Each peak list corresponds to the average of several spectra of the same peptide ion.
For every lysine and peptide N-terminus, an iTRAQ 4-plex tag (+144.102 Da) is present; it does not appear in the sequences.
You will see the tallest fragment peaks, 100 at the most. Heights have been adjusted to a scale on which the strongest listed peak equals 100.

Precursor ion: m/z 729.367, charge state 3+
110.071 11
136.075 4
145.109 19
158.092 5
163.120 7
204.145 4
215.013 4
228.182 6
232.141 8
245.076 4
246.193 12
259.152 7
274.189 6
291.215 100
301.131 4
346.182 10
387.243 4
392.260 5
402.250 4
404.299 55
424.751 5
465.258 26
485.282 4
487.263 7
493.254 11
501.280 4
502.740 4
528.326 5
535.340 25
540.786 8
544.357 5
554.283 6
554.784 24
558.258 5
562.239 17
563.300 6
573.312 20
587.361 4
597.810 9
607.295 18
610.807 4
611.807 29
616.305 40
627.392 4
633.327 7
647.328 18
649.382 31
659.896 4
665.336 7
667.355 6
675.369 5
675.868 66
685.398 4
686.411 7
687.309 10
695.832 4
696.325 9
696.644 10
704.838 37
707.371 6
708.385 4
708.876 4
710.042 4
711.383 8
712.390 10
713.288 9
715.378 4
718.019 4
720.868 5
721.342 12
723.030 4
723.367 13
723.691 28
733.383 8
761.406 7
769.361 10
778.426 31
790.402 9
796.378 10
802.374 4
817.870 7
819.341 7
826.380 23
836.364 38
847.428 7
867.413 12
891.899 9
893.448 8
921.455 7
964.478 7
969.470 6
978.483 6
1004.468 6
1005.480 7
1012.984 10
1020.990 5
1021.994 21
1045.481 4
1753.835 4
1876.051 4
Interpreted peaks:
y1+ +K 291.215
y2+ +I 404.299
y3+ +M 535.340
y4+ +N 649.382
y5+ +E 778.426
y6+ +D 893.448
y7+ +A 964.478
y9++ +KN 675.868
y10++ +D 733.383
y11++ +N 790.402
y12++ +N 847.428
b1+ +S 232.141
b2+ +N 346.182
b3+ +F 493.254
b4+ +N 607.295
b5+ +N 721.342
b6+ +D 836.364
b7++ +K 554.784
b8++ +N 611.807
b9++ +A 647.328
b10++ +D 704.838
b11++ +E 769.361
b12++ +N 826.380
b13++ +M 891.899
y1-NH3+ 274.189
y5-NH3+ 761.406
y9-NH3++ 667.355
y14-NH3++ 969.470
b6-NH3+ 819.341
b10-H2O++ 695.832
b10-NH3++ 696.325
b12-NH3++ 817.870
a1+ 204.145
a3+ 465.258
p-H2O+++ 723.367
p-NH3+++ 723.691
internal DE 245.076
internal KN 387.243
internal DKNA 573.312
whole tag 145.109
Assignment: SNFNNDKNADENMIK [99%]
Calculated mass: 2185.0799 Da; Bond coverage: 14 of 14

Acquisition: Sample organism: Plasmodium falciparum. MS/MS fragmentation: HCD.